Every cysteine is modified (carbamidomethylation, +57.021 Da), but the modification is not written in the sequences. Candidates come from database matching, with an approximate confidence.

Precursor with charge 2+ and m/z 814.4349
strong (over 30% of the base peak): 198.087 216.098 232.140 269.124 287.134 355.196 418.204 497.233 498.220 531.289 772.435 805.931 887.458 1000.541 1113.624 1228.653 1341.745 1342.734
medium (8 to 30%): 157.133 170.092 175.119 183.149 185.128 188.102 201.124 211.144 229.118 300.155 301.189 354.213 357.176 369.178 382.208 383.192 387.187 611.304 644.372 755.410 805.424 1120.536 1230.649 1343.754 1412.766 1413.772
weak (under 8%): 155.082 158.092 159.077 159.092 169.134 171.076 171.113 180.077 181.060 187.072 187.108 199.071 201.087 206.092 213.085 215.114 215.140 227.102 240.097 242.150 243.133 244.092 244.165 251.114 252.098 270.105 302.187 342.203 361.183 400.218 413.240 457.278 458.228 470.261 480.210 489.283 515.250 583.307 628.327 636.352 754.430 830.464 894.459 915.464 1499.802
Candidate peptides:
1) QSAIDLLDQILGEGR, 99%
Calculated mass: 1626.8577 Da; Cleavages seen: 14 of 14; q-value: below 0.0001; Organism: Ruegeria pomeroyi; Precursor neutral mass: 1626.855 Da; Order not shown by the fragments: none
Annotated peaks: internal AI-CO = 157.133, y1-NH3 = 158.092, internal SA = 159.077, internal LG = 171.113, y1 = 175.119, internal AI = 185.128, internal GE = 187.072, a2 = 188.102, b2-H2O = 198.087, b2-NH3 = 199.071, internal ID-CO = 201.124, y2-NH3 = 215.114, b2 = 216.098, internal ID = 229.118, y2 = 232.140, internal QI = 242.150, internal DQ = 244.092, b3-H2O = 269.124, b3-NH3 = 270.105, b3 = 287.134, internal AID = 300.155, internal IDL = 342.203, internal LDQ = 357.176, y3 = 361.183, b4-H2O = 382.208, b4-NH3 = 383.192, internal SAID = 387.187, b4 = 400.218, internal AIDL = 413.240, y4 = 418.204, internal LLDQ = 470.261, b5-H2O = 497.233, b5-NH3 = 498.220, b5 = 515.250, y5 = 531.289, b6-NH3 = 611.304, b6 = 628.327, y6 = 644.372, y7-H2O = 754.430, y7-NH3 = 755.410, y7 = 772.435, p-H2O^2 = 805.424, p-NH3^2 = 805.931, y8 = 887.458, y9 = 1000.541, y10 = 1113.624, y11 = 1228.653, y12 = 1341.745, y13 = 1412.766, y14 = 1499.802

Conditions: Organisms in this study: Alteromonas macleodii and Ruegeria pomeroyi DSS-3. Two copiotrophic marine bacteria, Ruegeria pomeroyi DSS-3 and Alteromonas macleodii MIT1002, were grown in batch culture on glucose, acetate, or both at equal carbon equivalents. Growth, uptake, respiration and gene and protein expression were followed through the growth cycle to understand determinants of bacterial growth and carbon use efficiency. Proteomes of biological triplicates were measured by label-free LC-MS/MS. Recorded for this sample: strain: DSS-3; material: cells; medium: acetate. The peptides result from digestion with trypsin. Acquisition instrument: Orbitrap Fusion.